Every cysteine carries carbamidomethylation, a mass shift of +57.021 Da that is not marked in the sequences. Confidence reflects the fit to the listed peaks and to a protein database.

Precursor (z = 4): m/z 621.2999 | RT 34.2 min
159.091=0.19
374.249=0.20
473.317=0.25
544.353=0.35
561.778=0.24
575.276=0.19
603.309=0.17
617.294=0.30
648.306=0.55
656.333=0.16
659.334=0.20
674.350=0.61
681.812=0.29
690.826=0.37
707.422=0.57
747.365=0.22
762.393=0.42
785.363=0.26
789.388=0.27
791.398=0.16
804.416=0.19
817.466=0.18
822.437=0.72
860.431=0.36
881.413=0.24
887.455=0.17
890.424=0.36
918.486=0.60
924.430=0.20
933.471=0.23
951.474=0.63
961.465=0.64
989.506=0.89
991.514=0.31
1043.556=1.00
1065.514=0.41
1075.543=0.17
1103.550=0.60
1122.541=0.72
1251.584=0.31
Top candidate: DKSIMVWEIEEGNEDYAVAKR (0.99)
Mods: none
Elemental formula: C108H168N28O37S
Calculated monoisotopic mass: 2481.1846 Da
Explained intensity: 51%
Source protein: Guanine nucleotide-binding protein subunit beta-like protein (PPAR00522_LOCUS1000, A0A7S0UK89)
Identified fragments:
159.091=0.19 "imm W"
374.249=0.20 "y3"
473.317=0.25 "y4"
544.353=0.35 "y5"
561.778=0.24 "y10++"
575.276=0.19 "b5"
603.309=0.17 "?"
617.294=0.30 "y11-H2O++"
648.306=0.55 "?"
656.333=0.16 "b6-H2O"
659.334=0.20 "?"
674.350=0.61 "b6"
681.812=0.29 "y12-H2O++"
690.826=0.37 "y12++"
707.422=0.57 "y6"
747.365=0.22 "y13++"
762.393=0.42 "?"
785.363=0.26 "?"
789.388=0.27 "?"
791.398=0.16 "?"
804.416=0.19 "y7-H2O"
817.466=0.18 "?"
822.437=0.72 "y7"
860.431=0.36 "b7"
881.413=0.24 "?"
887.455=0.17 "?"
890.424=0.36 "?"
918.486=0.60 "?"
924.430=0.20 "?"
933.471=0.23 "y8-H2O"
951.474=0.63 "y8"
961.465=0.64 "?"
989.506=0.89 "?"
991.514=0.31 "?"
1043.556=1.00 "?"
1065.514=0.41 "y9"
1075.543=0.17 "?"
1103.550=0.60 "?"
1122.541=0.72 "y10"
1251.584=0.31 "y11"

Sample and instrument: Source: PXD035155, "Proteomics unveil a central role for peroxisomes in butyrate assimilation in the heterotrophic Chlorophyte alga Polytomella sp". Species: Polytomella sp. SAG 198.80. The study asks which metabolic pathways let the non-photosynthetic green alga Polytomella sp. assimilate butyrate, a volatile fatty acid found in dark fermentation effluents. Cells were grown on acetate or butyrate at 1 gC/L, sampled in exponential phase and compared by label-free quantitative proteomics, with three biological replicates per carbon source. Experimental condition: strain: SAG 198.80; material: cells; medium: HAP medium with acetate (1 gC/L); time: exponential growth phase. Digest: trypsin. Run on Q Exactive HF.